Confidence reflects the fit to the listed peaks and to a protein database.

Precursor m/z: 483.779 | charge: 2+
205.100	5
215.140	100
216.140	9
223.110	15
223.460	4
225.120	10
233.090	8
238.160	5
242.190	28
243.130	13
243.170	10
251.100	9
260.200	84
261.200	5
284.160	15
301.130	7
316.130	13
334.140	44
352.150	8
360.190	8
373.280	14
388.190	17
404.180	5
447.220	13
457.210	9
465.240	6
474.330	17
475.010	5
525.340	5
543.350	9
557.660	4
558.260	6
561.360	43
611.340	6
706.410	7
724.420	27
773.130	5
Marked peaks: 215.140 = a2+, 225.120 = b2-H2O+, 233.090 = int. YS-H2O, 243.130 = b2+, 243.170 = y2-NH3+, 251.100 = int. YS, 260.200 = y2+, 334.140 = int. YST-H2O, 352.150 = int. YST, 373.280 = y3+, 388.190 = b3-H2O+, 474.330 = y4+, 543.350 = y5-H2O+, 561.360 = y5+, 706.410 = y6-H2O+, 724.420 = y6+
Match: ELYSTIKI, 99%
Modifications: none
Formula: C45H75N9O14
Share of listed intensity explained: 70%
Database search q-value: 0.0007
Protein match: Long-chain-fatty-acid--CoA ligase 1 (Acsl1, P18163)
Residues: 692-699
Taxon: Rattus norvegicus
Order not shown by the fragments: E1-L2, K7-I8

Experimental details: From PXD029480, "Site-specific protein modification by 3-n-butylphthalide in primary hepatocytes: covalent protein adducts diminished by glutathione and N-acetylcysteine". Sample source (organism): Rattus norvegicus. enzyme=trypsin. Instrument of acquisition: Q Exactive HF-X.